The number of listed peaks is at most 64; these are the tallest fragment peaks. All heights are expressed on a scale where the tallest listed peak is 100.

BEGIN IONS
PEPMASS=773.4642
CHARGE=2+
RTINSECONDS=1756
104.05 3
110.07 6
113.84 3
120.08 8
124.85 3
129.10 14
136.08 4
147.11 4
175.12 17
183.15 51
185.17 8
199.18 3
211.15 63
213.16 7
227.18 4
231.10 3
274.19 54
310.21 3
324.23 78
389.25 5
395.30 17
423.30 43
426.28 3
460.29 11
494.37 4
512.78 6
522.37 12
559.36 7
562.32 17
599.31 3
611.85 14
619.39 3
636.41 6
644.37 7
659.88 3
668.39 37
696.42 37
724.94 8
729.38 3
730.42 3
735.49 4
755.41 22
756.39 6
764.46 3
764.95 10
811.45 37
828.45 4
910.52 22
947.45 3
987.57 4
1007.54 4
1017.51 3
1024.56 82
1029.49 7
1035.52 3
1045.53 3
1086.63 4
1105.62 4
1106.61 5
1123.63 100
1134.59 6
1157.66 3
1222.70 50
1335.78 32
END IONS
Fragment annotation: 1123.63: y10, 1024.56: y9, 324.23: b3, 211.15: b2, 183.15: a2, 1222.70: y11, 423.30: b4, 811.45: y7, 668.39: y12^2+, 696.42: y6, 1335.78: y12, 910.52: y8, 395.30: a4, 562.32: y10^2+, 175.12: y1, 611.85: y11^2+, 522.37: b5, 460.29: y4, 764.95: parent-17^2+, 724.94: y13^2+, 185.17: int LV-28, 213.16: int LV, 559.36: y5, 512.78: y9^2+, 110.07: Imm-H, 636.41: b6, 1106.61: y10-17, 389.25: y3, 1105.62: y10-18, 987.57: b9, 227.18: int IL, 1086.63: b10, 494.37: a5, 659.88: y12-17^2+, 199.18: int IL-28, 619.39: b6-17, 1157.66: b11, 764.46: parent-18^2+, 426.28: int LVVN
Interpretation: PILVVNVDHVATLR
Match confidence: 99%
Calculated mass: 1544.9039 Da | Share of listed intensity explained: 82% | Protein match: Pyridoxine 5'-phosphate synthase (pdxJ, Q3V891) | Protein positions: 2-15 | Precursor neutral mass: 1544.914 Da | Order not fixed by the main ion series: T12-L13

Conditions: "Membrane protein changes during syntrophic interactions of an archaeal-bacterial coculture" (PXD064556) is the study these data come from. The study's record names Nitratidesulfovibrio vulgaris str. Hildenborough and Methanococcus maripaludis S2. Sample details: material: whole cells; medium: CCMA medium, anaerobic, 37 °C; time: stationary phase. Digest: trypsin. These are HCD spectra acquired on Orbitrap Exploris 480.